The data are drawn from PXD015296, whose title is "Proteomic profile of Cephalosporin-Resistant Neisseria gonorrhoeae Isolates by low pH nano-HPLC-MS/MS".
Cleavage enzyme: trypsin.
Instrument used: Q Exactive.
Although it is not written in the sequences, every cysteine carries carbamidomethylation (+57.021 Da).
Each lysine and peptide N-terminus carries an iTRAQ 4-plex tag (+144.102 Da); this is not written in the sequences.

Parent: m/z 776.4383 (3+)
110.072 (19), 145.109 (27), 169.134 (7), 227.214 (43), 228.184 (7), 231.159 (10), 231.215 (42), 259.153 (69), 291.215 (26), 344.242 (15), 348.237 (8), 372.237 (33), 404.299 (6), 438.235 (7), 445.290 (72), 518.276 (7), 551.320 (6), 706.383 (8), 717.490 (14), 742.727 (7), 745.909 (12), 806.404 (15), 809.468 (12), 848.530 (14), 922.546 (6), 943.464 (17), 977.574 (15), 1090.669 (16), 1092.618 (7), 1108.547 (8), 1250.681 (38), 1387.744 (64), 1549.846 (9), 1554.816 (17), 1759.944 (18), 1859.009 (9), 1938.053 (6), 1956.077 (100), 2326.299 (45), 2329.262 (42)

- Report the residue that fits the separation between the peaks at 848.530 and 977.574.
  The spacing of 129.044 matches glutamate (E), whose residue mass is 129.043.

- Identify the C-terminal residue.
  K, lysine.

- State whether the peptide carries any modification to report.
  Negative.

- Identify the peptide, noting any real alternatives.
  NIPVGTTIHCIEMKPGK, probability 99%

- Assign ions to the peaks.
  110.072 [imm(H)]; 145.109 [whole tag]; 231.159 [a1]; 259.153 [b1]; 291.215 [y1]; 344.242 [a2]; 348.237 [y2]; 372.237 [b2]; 445.290 [y3]; 717.490 [y4]; 809.468 [b7-H2O]; 848.530 [y5]; 922.546 [b8-H2O]; 977.574 [y6]; 1090.669 [y7]; 1250.681 [y8]; 1387.744 [y9]; 1759.944 [y13]; 1859.009 [y14]; 1938.053 [y15-H2O]; 1956.077 [y15]

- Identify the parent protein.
  Large ribosomal subunit protein uL2 (rplB, Q5F5T0), residues 134 to 150.

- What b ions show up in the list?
  b1 and b2.

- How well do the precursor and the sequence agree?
  We calculate m/z 776.4362, so the error is +2.8 ppm.